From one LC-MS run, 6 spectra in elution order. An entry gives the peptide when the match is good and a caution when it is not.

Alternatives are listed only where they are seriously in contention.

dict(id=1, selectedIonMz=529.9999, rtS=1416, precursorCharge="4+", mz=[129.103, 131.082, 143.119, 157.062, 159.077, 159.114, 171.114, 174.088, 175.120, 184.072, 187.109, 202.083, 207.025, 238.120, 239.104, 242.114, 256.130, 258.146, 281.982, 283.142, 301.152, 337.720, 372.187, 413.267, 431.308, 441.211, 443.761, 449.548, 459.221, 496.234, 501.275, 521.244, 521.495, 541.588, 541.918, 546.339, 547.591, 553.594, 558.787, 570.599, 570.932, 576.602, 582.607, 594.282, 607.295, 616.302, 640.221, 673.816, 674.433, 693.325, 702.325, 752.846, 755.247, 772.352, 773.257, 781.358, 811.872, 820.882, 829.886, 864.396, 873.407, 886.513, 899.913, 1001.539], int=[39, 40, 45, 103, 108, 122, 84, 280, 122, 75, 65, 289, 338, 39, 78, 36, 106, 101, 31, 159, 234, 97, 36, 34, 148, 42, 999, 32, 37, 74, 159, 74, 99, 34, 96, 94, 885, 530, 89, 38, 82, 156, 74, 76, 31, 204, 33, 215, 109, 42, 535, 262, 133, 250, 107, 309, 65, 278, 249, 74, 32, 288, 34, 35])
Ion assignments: 443.761 -> y7++, 702.325 -> y12++, 553.594 -> y15+++, 781.358 -> y14++, 202.083 -> b2, 886.513 -> y7, 174.088 -> a2, 820.882 -> y15-H2O++, 752.846 -> y13++, 772.352 -> y14-H2O++, 829.886 -> y15++, 301.152 -> b3, 673.816 -> y11++, 616.302 -> y10++, 283.142 -> b3-H2O, 501.275 -> y8++, 431.308 -> y3, 175.120 -> y1, 159.114 -> int. SV-CO, 674.433 -> y5, 159.077 -> int. AS, 256.130 -> int. ASP, 258.146 -> int. SVA, 337.720 -> y5++, 546.339 -> y4, 558.787 -> y9++, 171.114 -> int. VA, 184.072 -> b2-H2O, 864.396 -> y16-H2O++, 521.244 -> y14+++, 582.607 -> y16+++, 187.109 -> int. SV, 143.119 -> int. VA-CO, 441.211 -> b5-H2O, 693.325 -> y12-H2O++, 131.082 -> int. AS-CO, 238.120 -> int. ASP-H2O, 459.221 -> b5, 242.114 -> int. SPG, 372.187 -> b4, 1001.539 -> y8, 899.913 -> y17-H2O++, 873.407 -> y16++, 449.548 -> y11+++, 607.295 -> y10-H2O++
First choice: NSVASPGTGDDDDPDKDKKR
Confidence in the match: high
Formula: C84H137N27O37 | Mass error: +1.7 ppm | Intensity explained: 74% | Taxon: Homo sapiens

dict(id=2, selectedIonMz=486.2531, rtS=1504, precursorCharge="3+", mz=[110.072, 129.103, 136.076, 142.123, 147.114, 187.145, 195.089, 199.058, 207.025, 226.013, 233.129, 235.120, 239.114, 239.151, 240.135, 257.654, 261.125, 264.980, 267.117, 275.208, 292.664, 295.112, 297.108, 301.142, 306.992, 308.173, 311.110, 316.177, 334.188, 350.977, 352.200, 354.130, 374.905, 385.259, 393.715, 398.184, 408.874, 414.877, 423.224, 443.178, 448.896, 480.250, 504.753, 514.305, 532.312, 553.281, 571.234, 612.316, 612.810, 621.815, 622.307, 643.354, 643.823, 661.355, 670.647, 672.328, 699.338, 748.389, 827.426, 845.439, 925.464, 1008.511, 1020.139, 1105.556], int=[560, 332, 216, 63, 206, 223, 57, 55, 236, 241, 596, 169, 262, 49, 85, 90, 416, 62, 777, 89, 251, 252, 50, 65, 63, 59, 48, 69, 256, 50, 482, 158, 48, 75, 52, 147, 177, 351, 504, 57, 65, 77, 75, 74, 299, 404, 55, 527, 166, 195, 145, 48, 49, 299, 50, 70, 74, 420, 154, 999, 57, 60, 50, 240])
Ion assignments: 845.439 -> y7, 233.129 -> int. PY-CO, 110.072 -> H immonium, 612.316 -> b5, 423.224 -> y7++, 352.200 -> b3, 748.389 -> y6, 261.125 -> int. PY, 553.281 -> y9++, 414.877 -> y10+++, 129.103 -> y1-H2O, 532.312 -> y4, 661.355 -> y5, 239.114 -> int. TH, 334.188 -> b3-H2O, 1105.556 -> y9, 187.145 -> a2, 136.076 -> Y immonium, 147.114 -> y1, 621.815 -> y10++, 235.120 -> int. HP, 612.810 -> y10-H2O++, 827.426 -> y7-H2O, 398.184 -> int. HPY, 257.654 -> y4-H2O++, 275.208 -> y2, 480.250 -> parent-H2O+++, 385.259 -> y3-H2O, 504.753 -> y8++, 514.305 -> y4-H2O, 699.338 -> int. PSEEQK, 672.328 -> y11++, 1008.511 -> y8, 443.178 -> int. PSEE, 571.234 -> int. PSEEQ, 643.354 -> y5-H2O
First choice: LTHPYPSEEQKK
Confidence in the match: high
Formula: C65H101N17O21 | Mass error: +1.1 ppm | Intensity explained: 73%

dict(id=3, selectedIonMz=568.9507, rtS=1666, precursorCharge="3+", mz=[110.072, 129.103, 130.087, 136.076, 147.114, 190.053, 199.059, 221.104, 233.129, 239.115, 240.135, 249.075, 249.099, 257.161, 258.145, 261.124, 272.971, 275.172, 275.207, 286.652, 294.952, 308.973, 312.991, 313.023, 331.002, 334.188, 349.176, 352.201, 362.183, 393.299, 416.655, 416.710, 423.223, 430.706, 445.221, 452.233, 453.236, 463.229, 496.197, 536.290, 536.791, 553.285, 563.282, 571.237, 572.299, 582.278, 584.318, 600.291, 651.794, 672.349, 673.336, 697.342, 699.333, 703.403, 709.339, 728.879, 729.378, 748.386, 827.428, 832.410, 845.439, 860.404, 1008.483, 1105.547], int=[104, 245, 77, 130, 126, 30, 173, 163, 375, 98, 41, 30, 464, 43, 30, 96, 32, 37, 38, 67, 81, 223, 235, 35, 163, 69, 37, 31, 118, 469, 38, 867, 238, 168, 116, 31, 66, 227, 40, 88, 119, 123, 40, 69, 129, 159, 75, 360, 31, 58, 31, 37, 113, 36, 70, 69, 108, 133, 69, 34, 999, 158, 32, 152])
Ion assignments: 845.439 -> y7, 249.099 -> b2, 233.129 -> int. PY-CO, 600.291 -> b5, 129.103 -> y1-H2O, 423.223 -> y7++, 463.229 -> b4, 430.706 -> b7++, 221.104 -> a2, 582.278 -> b5-H2O, 860.404 -> b7, 1105.547 -> y9, 748.386 -> y6, 136.076 -> Y immonium, 572.299 -> a5, 147.114 -> y1, 553.285 -> y9++, 362.183 -> b3, 445.221 -> b4-H2O, 699.333 -> int. PSEEQK, 729.378 -> y12++ M+1, 110.072 -> H immonium, 239.115 -> int. TH, 261.124 -> int. PY, 130.087 -> y1-NH3, 334.188 -> a3, 571.237 -> int. PSEEQ, 827.428 -> y7-H2O, 728.879 -> y12++, 257.161 -> int. QK, 563.282 -> parent-NH3+++, 275.207 -> y2, 349.176 -> b6++, 697.342 -> b6, 832.410 -> a7, 651.794 -> b11++, 352.201 -> int. HLT, 258.145 -> y4-NH3++
First choice: [Gln->pyro-Glu]-QHLTHPYPSEEQKK
Confidence in the match: high
Formula: C76H113N21O24 | Mass error: +2.1 ppm | Intensity explained: 65%

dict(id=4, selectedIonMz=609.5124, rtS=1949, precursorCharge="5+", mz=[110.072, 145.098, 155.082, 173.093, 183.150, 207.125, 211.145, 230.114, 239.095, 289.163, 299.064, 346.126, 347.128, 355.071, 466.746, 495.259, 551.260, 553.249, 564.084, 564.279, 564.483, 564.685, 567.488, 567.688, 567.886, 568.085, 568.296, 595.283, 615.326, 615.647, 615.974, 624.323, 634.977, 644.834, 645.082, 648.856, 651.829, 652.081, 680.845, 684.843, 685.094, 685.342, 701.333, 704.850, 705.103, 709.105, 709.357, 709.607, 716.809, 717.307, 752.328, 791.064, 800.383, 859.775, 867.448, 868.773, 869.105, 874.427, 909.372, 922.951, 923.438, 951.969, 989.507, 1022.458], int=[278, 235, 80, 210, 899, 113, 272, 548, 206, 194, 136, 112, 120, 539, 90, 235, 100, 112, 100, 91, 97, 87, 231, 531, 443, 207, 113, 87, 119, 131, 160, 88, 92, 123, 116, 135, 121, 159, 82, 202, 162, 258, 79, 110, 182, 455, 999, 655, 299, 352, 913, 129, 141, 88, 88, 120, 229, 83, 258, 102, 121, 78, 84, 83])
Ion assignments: 183.150 -> a2, 230.114 -> y2, 567.688 -> y26^5 M+1, 567.886 -> y26^5 M+2, 110.072 -> H immonium, 211.145 -> b2, 567.488 -> y26^5, 568.085 -> y26^5 M+3, 800.383 -> y8, 648.856 -> b12++, 922.951 -> y17++, 874.427 -> y16++
First choice: PIPPVHHLNHGPPLHATQHYGAHAPHPN
Confidence in the match: low

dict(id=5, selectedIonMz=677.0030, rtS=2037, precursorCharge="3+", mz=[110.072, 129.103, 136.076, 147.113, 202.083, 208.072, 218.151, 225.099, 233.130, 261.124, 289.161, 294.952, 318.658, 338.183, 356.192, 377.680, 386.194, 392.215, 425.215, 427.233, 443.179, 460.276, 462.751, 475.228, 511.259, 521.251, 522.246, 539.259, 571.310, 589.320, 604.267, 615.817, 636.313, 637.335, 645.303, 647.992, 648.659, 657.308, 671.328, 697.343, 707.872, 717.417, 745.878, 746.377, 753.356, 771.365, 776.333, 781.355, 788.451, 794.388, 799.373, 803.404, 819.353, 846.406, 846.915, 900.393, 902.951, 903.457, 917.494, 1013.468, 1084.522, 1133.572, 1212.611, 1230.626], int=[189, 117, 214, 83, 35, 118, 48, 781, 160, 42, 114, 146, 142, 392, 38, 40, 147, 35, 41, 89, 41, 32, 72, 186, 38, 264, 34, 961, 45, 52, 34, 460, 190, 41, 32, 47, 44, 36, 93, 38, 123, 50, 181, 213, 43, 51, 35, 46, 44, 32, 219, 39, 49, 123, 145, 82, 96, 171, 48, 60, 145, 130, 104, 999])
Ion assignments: 1230.626 -> y11, 539.259 -> b5, 225.099 -> b2, 615.817 -> y11++, 338.183 -> b3, 521.251 -> b5-H2O, 799.373 -> b7, 136.076 -> Y immonium, 746.377 -> y13++ M+1, 636.313 -> b6, 110.072 -> H immonium, 745.878 -> y13++, 903.457 -> y16++ M+1, 233.130 -> int. PY-CO, 846.915 -> y15++ M+1, 318.658 -> b6++, 1133.572 -> y10, 846.406 -> y15++, 129.103 -> y1-H2O, 1212.611 -> y11-H2O, 902.951 -> y16++, 671.328 -> parent-NH3+++, 147.113 -> y1, 589.320 -> y5, 717.417 -> y6, 218.151 -> y2, 917.494 -> y8, 647.992 -> y17+++, 571.310 -> y5-H2O, 788.451 -> y7, 261.124 -> int. PY, 425.215 -> b4, 443.179 -> int. PSEE, 697.343 -> y12++, 202.083 -> int. SN, 794.388 -> y14-NH3++, 460.276 -> y4
First choice: SHLSNPYPSEEAKEELAK
Confidence in the match: high
Formula: C88H137N23O32 | Mass error: +3.5 ppm | Intensity explained: 79%

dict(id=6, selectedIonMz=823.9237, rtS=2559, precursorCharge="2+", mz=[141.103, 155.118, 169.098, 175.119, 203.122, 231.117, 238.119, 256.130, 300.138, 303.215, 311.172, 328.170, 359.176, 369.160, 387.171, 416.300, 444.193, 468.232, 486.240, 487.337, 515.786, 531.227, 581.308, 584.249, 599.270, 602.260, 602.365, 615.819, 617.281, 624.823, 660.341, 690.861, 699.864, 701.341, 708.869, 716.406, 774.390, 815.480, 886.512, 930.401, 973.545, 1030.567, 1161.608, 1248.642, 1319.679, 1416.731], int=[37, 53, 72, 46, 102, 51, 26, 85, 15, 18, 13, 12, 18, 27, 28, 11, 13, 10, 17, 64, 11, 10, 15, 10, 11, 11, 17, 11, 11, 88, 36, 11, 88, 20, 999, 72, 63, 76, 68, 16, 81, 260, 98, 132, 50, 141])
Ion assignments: 708.869 -> y14++, 1030.567 -> y10, 1416.731 -> y14, 1248.642 -> y12, 203.122 -> a2, 1161.608 -> y11, 699.864 -> y14-H2O++, 624.823 -> y12++, 256.130 -> int. PAS, 973.545 -> y9, 815.480 -> y7, 716.406 -> y6, 169.098 -> int. PA, 886.512 -> y8, 487.337 -> y4, 774.390 -> y15++, 231.117 -> b2, 1319.679 -> y13, 175.119 -> y1, 141.103 -> int. PA-CO, 660.341 -> y13++, 387.171 -> int. MPAS, 238.119 -> int. PAS-H2O, 303.215 -> y2, 486.240 -> b5, 602.365 -> y5, 300.138 -> int. MPA, 581.308 -> y11++, 444.193 -> int. PASMG, 328.170 -> b3, 515.786 -> y10++, 615.819 -> y12-H2O++, 416.300 -> y3, 599.270 -> b6-H2O, 617.281 -> b6, 468.232 -> b5-H2O, 531.227 -> int. PASMGS
First choice: VMPASMGSAVNDALKR
Confidence in the match: high
Formula: C68H119N21O22S2 | Mass error: +2.9 ppm | Intensity explained: 94% | Taxon: Homo sapiens

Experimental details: The analysed material came from Homo sapiens. Fragmentation type: HCD.